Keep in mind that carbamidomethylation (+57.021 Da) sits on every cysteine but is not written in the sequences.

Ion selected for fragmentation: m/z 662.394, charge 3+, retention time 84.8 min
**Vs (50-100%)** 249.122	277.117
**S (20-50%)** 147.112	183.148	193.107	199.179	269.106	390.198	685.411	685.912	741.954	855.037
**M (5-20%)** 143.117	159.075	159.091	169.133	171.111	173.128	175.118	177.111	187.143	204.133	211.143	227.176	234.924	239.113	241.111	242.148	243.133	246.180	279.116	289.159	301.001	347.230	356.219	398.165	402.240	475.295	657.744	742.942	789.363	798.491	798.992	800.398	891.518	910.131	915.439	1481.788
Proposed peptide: FELLIGSQRPLLLSATVK
Conf.: 90%
Close rivals: n/a
PTMs: none
Chemical formula: C92H157N23O25
Matched intensity: 64%
Bond coverage: 7 of 17
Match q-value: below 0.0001
Residues whose order the peaks leave open: F1-E2, G6-A15
Assigned peaks:
| m/z | ion |
|---|---|
| 143.117 | IG-CO internal |
| 147.112 | y1 |
| 159.075 | SA internal |
| 171.111 | IG internal |
| 183.148 | PL-CO internal |
| 199.179 | LL-CO internal |
| 211.143 | PL internal |
| 227.176 | LL internal |
| 243.133 | EL internal |
| 246.180 | y2 |
| 249.122 | a2 |
| 277.117 | b2 |
| 347.230 | y3 |
| 356.219 | ELL internal |
| 390.198 | b3 |
| 685.411 | y13++ |
| 685.912 | y13++ isotope |
| 741.954 | y14++ |
| 798.491 | y15++ |
| 798.992 | y15++ isotope |
| 855.037 | y16++ |

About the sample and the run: The biological source of the sample is Nitrospira moscoviensis. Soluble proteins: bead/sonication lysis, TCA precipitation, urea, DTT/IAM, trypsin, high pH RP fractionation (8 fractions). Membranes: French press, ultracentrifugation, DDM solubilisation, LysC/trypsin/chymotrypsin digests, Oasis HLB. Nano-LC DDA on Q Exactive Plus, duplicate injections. Conditions of this sample: run type: fraction series; strain: M-1; genome: NZ_CP011801.1; material: cells; medium: NOB mineral salts medium with nitrite; setting: membrane bioreactor, steady state; extract: soluble protein fraction, high pH reversed-phase fractionated; fraction: high pH fraction 8. Digest: trypsin.